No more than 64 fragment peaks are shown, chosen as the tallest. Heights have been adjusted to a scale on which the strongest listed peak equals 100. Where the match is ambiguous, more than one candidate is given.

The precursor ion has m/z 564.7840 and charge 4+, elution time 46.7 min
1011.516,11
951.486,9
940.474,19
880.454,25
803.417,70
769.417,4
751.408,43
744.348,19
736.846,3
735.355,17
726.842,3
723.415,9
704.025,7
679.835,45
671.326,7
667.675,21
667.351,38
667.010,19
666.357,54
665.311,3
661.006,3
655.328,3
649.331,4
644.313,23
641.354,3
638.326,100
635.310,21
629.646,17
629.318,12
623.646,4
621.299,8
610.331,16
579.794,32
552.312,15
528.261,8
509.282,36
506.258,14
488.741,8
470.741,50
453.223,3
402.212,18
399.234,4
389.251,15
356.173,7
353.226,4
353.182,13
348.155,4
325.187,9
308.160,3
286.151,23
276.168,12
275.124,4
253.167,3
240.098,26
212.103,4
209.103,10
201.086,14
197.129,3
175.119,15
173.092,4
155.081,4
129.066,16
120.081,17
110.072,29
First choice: EQIRELEAEFAHHNYLTR (50%); alternatively EQLRELEAEFAHHNYLTR (50%)
The sequence fits with Ile and with Leu.
Observed mass: 2255.107 Da
Explained peaks for the leading candidate:
110.072: Imm-H
120.081: Imm-F
173.092: int. EA-CO
175.119: y1
201.086: int. EA
209.103: int. AH
240.098: b2-H2O
275.124: int. HH
276.168: y2
286.151: int. RE
348.155: int. AEF
353.182: b3-H2O
356.173: int. FAH
389.251: y3
399.234: int. IRE
402.212: y6^2
470.741: y7^2
506.258: y8^2
509.282: b4-H2O
552.312: y4
579.794: y9^2
629.318: y15^3
635.310: y10-H2O^2
638.326: b5-H2O
644.313: y10^2
649.331: y5-NH3
666.357: y5
667.010: y16^3
671.326: y11-NH3^2
679.835: y11^2
735.355: y12-H2O^2
744.348: y12^2
751.408: b6-H2O
769.417: b6
803.417: y6
880.454: b7-H2O
940.474: y7
951.486: b8-H2O
1011.516: y8

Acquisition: Organism of origin: Homo sapiens. The sample was digested using trypsin. Method used for fragmentation: HCD.